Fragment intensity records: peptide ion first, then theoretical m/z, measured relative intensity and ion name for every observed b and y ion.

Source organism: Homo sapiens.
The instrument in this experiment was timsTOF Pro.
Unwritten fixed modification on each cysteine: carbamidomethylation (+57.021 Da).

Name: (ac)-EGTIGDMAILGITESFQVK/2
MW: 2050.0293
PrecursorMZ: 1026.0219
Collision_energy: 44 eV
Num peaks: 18
246.18 46 y2
374.24 35 y3
521.31 25 y4
608.34 15 y5
737.38 51 y6
746.30 100 b7
817.34 70 b8
838.43 63 y7
930.42 61 b9
951.51 29 y8
1008.54 43 y9
1043.51 27 b10
1100.53 33 b11
1121.62 76 y10
1213.61 14 b12
1234.70 23 y11
1305.74 8 y12
1436.78 17 y13

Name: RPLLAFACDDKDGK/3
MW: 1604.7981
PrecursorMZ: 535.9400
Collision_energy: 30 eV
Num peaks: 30
204.13 15 y2
276.19 12 b5++
319.16 22 y3
339.16 20 y6++
349.72 19 b6++
367.25 54 b3
419.17 17 y7++
447.26 55 y4
454.69 23 y8++
465.25 18 b8++
480.33 97 b4
528.23 23 y9++
551.37 100 b5
562.28 28 y5
563.75 15 y10++
620.29 20 y11++
676.83 3 y12++
677.31 51 y6
698.43 64 b6
701.84 18 b12++
725.36 3 y13++
730.35 20 b13++
769.47 17 b7
837.34 49 y7
908.38 37 y8
929.50 6 b8
1044.53 20 b9
1055.45 16 y9
1126.48 18 y10
1159.56 3 b10

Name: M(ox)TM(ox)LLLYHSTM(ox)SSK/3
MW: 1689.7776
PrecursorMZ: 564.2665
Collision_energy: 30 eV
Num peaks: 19
234.14 37 y2
249.09 54 b2
321.18 61 y3
396.13 6 b3
397.18 34 y7++
468.21 24 y4
478.71 41 y8++
509.21 45 b4
535.25 35 y9++
569.26 52 y5
591.79 100 y10++
622.29 21 b5
648.34 75 y11++
656.29 67 y6
721.85 36 y12++
772.38 38 y13++
793.35 34 y7
956.41 29 y8
1069.50 37 y9

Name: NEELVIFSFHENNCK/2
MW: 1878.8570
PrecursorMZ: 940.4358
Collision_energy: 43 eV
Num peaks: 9
244.09 62 b2
373.14 100 b3
486.22 49 b4
585.29 33 b5
664.27 49 y5
801.33 50 y6
932.47 67 b8
1182.50 43 y9
1394.65 22 y11

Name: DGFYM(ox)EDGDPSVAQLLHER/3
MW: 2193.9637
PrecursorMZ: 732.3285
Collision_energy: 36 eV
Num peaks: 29
304.16 33 y2
320.12 59 b3
334.20 33 y5++
433.75 30 y7++
441.22 40 y3
483.19 19 b4
483.28 16 y8++
526.80 23 y9++
554.30 100 y4
575.32 92 y10++
630.22 23 b5
632.84 16 y11++
661.35 22 y12++
667.39 50 y5
718.86 27 y13++
759.27 10 b6
783.38 49 y14++
795.45 47 y6
856.90 50 y15++
866.48 33 y7
874.29 9 b7
931.31 7 b8
938.43 20 y16++
965.55 14 y8
1046.34 18 b9
1052.58 24 y9
1149.64 17 y10
1321.69 5 y12
1528.59 10 b14